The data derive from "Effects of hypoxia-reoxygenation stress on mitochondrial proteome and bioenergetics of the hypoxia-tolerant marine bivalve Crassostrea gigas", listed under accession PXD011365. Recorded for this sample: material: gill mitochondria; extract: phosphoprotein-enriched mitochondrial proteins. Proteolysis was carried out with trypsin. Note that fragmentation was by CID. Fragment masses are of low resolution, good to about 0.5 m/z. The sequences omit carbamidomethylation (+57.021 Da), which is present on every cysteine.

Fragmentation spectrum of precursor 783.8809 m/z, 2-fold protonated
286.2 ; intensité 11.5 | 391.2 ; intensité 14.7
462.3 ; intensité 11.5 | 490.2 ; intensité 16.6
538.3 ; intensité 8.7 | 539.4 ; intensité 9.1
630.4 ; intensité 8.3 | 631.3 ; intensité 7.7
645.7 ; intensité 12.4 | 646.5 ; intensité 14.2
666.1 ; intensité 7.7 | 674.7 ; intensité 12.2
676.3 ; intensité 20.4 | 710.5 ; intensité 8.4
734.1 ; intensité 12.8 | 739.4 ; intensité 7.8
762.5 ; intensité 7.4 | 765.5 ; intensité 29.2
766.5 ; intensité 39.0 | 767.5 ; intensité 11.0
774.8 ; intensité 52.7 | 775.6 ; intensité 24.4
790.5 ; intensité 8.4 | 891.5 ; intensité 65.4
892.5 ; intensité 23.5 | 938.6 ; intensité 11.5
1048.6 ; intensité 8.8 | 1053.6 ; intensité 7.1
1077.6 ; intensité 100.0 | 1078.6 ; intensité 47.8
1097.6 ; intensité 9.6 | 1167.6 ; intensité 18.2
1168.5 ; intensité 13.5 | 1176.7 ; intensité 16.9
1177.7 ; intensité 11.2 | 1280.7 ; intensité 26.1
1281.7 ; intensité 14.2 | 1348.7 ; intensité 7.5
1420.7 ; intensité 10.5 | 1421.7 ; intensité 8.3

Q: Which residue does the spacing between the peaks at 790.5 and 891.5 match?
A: Between the peaks lies a gap of 101.0, matching threonine (T), for which the residue mass is 101.0.

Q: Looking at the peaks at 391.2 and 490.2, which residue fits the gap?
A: Taking the difference yields 99.0, in agreement with valine (V), residue mass 99.1.

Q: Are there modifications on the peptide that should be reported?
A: No, there is none to report.

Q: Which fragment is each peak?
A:
391.2,b4
462.3,a5
490.2,b5
539.4,y8²⁺
630.4,y5
646.5,y10²⁺
666.1,y11-H2O²⁺
676.3,b6
710.5,y12²⁺
774.8,parent-H2O²⁺
790.5,y6
891.5,y7
892.5,y7 iso1
1077.6,y8
1078.6,y8 iso1
1176.7,y9
1177.7,y9 iso1
1348.7,y11
1420.7,b12
1421.7,b12 iso1

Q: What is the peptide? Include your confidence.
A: FAGDVWTCEQLLK
Match probability: 0.99
Other candidates: nothing close